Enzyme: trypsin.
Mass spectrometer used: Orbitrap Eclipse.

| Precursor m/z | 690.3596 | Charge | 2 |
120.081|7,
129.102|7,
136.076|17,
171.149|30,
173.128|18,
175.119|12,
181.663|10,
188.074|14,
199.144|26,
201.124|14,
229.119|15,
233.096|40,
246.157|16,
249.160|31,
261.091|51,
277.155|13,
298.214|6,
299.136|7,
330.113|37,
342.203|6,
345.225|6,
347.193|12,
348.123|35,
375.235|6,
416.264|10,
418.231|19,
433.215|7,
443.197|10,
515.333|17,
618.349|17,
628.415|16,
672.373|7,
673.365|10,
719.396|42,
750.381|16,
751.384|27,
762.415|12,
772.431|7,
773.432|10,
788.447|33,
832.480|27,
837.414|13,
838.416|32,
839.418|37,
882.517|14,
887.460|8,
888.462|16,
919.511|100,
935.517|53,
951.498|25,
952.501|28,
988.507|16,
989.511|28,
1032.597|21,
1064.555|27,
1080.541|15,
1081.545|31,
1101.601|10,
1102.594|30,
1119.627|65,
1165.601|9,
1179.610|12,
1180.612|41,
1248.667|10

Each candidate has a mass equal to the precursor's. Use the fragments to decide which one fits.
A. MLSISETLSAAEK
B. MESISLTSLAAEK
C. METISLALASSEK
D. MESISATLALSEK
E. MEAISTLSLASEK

B - MESISLTSLAAEK. Tally of matched b and y ions: 5 for A, 11 for B, 3 for C, 7 for D and 4 for E.

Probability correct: 0.99
Peaks accounted for: {"129.102": "y1-H2O", "233.096": "a2", "261.091": "b2", "330.113": "b3-H2O", "347.193": "y3", "348.123": "b3", "418.231": "y4", "443.197": "b4-H2O", "618.349": "y6", "719.396": "y7", "832.480": "y8", "919.511": "y9", "1032.597": "y10", "1102.594": "y11-NH3", "1119.627": "y11", "1248.667": "y12"}
Probable second peptide in the scan: SGATEFC[Carbamidomethyl]IVAAVR [z=2] - y1 175.119, y3 345.225, y4 416.264, y5 515.333, y6 628.415, y7 788.447, y8 935.517, y9 1064.555, y10 1165.601